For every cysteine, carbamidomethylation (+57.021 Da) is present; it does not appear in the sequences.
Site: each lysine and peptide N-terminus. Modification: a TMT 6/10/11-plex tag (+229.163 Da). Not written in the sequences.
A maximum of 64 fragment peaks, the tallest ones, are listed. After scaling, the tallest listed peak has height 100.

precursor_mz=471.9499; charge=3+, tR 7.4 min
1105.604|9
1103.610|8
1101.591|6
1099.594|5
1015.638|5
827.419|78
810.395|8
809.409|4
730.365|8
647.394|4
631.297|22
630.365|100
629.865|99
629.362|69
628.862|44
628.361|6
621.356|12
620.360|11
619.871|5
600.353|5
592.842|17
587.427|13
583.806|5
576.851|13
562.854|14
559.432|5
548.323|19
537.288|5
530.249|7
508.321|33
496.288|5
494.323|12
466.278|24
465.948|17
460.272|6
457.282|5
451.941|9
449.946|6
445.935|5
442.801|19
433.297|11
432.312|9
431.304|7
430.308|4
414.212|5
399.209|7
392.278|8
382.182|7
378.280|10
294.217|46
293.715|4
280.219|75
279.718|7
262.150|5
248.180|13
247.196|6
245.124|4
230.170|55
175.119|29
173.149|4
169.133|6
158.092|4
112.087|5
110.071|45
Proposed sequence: KPVTMHSR - high
PTMs: only the fixed ones; Mass error: -3.5 ppm; Share of listed intensity explained: 44%; Protein's organism: Chaetomium thermophilum; Measured neutral mass: 1412.828 Da; Order not shown by the fragments: none
Fragment matches: 110.071 (Imm-H), 112.087 (Imm-R-NH3), 158.092 (y1-NH3), 175.119 (y1), 230.170 (tag ion), 245.124 (y2-NH3), 262.150 (y2), 294.217 (b1 2+), 382.182 (y3-NH3), 392.278 (b3 2+), 399.209 (y3), 414.212 (y7 2+), 442.801 (b4 2+), 465.948 (prec-H2O 3+), 466.278 (prec-NH3 3+), 508.321 (b5 2+), 530.249 (y4), 559.432 (a1), 576.851 (b6 2+), 587.427 (b1), 620.360 (b7 2+), 631.297 (y5), 730.365 (y6), 809.409 (y7-H2O), 810.395 (y7-NH3), 827.419 (y7), 1015.638 (b5)

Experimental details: Sample organism: Thermochaetoides thermophila. Conditions of this sample: strain: CGMCC 3.17990; material: mycelium; medium: CCM medium; time: 3 days growth; temperature: 30, 50 and 55 °C mixed in one TMT set; fraction: 18. The digesting enzyme was trypsin. Acquisition: HCD on Q Exactive Plus.